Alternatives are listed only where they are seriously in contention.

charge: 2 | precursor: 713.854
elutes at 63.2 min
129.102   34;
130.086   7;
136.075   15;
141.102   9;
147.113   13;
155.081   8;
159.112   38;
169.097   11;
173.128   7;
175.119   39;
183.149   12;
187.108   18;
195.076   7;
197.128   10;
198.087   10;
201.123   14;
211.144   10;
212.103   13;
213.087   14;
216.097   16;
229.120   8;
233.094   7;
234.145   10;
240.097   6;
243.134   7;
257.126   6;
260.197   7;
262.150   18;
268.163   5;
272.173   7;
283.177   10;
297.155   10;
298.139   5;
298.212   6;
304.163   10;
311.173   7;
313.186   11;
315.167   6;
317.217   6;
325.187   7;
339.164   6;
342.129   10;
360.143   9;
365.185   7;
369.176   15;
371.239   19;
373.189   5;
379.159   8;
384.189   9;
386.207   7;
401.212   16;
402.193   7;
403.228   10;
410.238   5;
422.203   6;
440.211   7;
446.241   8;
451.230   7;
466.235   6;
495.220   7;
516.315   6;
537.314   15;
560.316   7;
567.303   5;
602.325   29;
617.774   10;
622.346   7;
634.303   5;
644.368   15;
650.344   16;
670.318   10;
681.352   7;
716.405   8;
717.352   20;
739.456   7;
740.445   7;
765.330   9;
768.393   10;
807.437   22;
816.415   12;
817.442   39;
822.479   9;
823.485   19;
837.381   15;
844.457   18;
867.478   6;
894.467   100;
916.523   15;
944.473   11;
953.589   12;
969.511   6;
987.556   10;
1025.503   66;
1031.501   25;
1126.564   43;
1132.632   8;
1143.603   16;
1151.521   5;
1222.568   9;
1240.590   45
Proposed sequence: SVNTMSYQIVER [secure]
Elemental formula: C60H99N17O21S
Cleavages seen: 10 of 11
Source protein: Inorganic pyrophosphatase (g.23626, A0A1B6EPR7)
Position in protein: 31-42
Matched peaks:
  136.08 immonium Y
  159.11 a2+
  169.10 b2-H2O+
  175.12 y1+
  187.11 b2+
  297.16 internal-VNT-H2O
  304.16 y2+
  315.17 internal-VNT
  379.16 internal-SYQ
  384.19 b4-H2O+
  386.21 y3-NH3+
  402.19 b4+
  403.23 y3+
  516.32 y4+
  644.37 y5+
  765.33 b7-H2O+
  807.44 y6+
  894.47 y7+
  1025.50 y8+
  1126.56 y9+
  1222.57 y10-H2O+
  1240.59 y10+

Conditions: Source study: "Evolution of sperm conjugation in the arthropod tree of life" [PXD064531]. Sample conditions: organism: Cuerna striata; material: spermatostyles (pooled from several males); extract: SDS-PAGE gel slice, in-gel tryptic digest; fraction: gel slice 3. Digest: trypsin. MS used: Orbitrap Fusion Lumos.